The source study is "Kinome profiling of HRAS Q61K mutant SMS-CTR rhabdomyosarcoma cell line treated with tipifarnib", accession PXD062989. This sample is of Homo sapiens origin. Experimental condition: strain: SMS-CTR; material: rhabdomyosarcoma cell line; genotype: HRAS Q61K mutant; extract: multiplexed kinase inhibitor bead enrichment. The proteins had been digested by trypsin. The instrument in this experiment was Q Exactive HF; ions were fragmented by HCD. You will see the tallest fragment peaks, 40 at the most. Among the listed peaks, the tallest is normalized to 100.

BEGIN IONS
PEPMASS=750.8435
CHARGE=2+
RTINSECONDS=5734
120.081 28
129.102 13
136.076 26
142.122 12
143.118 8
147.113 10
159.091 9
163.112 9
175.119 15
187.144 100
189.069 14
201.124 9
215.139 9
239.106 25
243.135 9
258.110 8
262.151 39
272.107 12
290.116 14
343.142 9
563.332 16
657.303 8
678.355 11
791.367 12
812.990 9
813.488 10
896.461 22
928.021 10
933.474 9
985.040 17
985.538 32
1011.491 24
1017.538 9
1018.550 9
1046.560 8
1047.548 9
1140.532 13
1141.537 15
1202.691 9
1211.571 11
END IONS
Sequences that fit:
1. MGTAEDFADQFLR, high
PTMs: none
Theoretical neutral mass: 1499.6715 Da
Precursor error: +0.6 ppm
Share of listed intensity explained: 32%
Protein: Surfeit locus protein 4 (SURF4, O15260)
Position in protein: 7-19
Measured neutral mass: 1499.672 Da
Labelled peaks:
120.081,imm. F
175.119,y1
189.069,b2
272.107,b3-H2O
290.116,b3
343.142,b4-H2O
563.332,y4
678.355,y5
896.461,y7
1011.491,y8
1140.532,y9
1141.537,y9 M+1
1211.571,y10